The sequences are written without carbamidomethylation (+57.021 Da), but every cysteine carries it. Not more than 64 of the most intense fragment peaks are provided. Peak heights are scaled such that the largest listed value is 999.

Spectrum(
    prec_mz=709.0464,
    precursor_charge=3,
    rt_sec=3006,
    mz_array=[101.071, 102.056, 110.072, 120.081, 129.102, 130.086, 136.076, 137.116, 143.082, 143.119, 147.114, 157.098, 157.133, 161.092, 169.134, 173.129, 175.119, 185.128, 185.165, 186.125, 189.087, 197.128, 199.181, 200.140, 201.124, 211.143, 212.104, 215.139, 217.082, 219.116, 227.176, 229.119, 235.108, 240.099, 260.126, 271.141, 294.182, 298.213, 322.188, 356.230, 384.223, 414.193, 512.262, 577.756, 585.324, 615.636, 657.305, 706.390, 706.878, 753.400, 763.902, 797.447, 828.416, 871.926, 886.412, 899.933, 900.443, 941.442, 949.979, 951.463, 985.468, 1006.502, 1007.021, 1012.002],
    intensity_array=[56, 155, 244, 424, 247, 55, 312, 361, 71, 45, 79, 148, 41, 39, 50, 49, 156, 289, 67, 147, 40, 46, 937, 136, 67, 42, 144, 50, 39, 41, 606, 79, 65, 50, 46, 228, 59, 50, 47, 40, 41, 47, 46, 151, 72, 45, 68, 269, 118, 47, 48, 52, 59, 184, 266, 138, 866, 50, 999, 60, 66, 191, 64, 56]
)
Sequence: LLVGSEDYGR(+10)DLTGVQNLR(+10) [99%]
Mods: a heavy SILAC label on R10 and a heavy SILAC label on R19
Theoretical neutral mass: 2124.1078 Da
Bond coverage: 10 of 18
From protein: Spectrin alpha chain, non-erythrocytic 1 (SPTAN1, Q13813)
Residues: 1785-1803
Order taken from the database: Y8-L12, T13-N17
Peak annotations: y1 = 185.128, y2 = 298.213, y7 = 797.447, y12++ = 706.390, y13++ = 763.902, y14++ = 828.416, y15++ = 871.926, y16++ = 900.443, y17++ = 949.979, y18++ = 1006.502, b2 = 227.176, a2 = 199.181, internal VG-CO = 129.102, internal VG = 157.098, internal SE-CO = 189.087, internal LT-H2O = 197.128, internal DL-CO = 201.124, internal LT = 215.139, internal SE = 217.082, internal DL = 229.119, immonium Q = 101.071, immonium E = 102.056, immonium Y = 136.076

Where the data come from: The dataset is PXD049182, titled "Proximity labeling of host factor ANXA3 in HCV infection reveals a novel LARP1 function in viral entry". Protein cleavage by trypsin. Precursors were fragmented using HCD; instrument: Q Exactive.